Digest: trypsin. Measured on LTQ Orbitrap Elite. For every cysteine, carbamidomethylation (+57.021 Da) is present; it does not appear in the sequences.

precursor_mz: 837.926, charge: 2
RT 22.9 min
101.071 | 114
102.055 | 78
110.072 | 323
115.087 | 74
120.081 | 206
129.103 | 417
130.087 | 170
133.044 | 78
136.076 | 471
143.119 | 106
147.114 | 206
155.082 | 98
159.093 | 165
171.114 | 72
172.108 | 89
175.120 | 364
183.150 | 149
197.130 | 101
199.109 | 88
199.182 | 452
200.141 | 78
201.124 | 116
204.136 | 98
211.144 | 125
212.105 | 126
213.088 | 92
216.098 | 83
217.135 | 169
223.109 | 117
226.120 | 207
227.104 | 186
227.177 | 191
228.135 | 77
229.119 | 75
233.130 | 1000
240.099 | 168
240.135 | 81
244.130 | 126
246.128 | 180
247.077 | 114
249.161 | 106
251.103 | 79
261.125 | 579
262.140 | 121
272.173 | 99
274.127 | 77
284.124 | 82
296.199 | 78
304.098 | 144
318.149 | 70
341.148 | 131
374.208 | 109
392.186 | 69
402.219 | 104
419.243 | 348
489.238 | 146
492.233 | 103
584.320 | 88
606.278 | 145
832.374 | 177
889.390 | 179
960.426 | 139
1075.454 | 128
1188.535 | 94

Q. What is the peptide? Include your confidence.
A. {"LLPYLDAGPENTEDK": "firm"}

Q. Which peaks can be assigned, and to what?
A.
m/z 102.055: imm(E)
m/z 129.103: y1-18
m/z 130.087: y1-17
m/z 136.076: imm(Y)
m/z 147.114: y1
m/z 199.182: a2
m/z 226.120: internal AGP
m/z 227.177: b2
m/z 244.130: y2-18
m/z 262.140: y2
m/z 284.124: internal GPE
m/z 341.148: internal PEN
m/z 374.208: internal LPY
m/z 392.186: internal YLD
m/z 489.238: internal PYLD
m/z 492.233: y4
m/z 606.278: y5
m/z 832.374: y7
m/z 889.390: y8
m/z 960.426: y9
m/z 1075.454: y10
m/z 1188.535: y11

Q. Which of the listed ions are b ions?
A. b2.

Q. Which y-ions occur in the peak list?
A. y1, y2, y4, y5, y7, y8, y9, y10 and y11.

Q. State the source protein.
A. Uncharacterized protein (CSKR_101911, A0A3R7G318, Clonorchis sinensis), residues 8 to 22.

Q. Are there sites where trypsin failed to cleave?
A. Zero.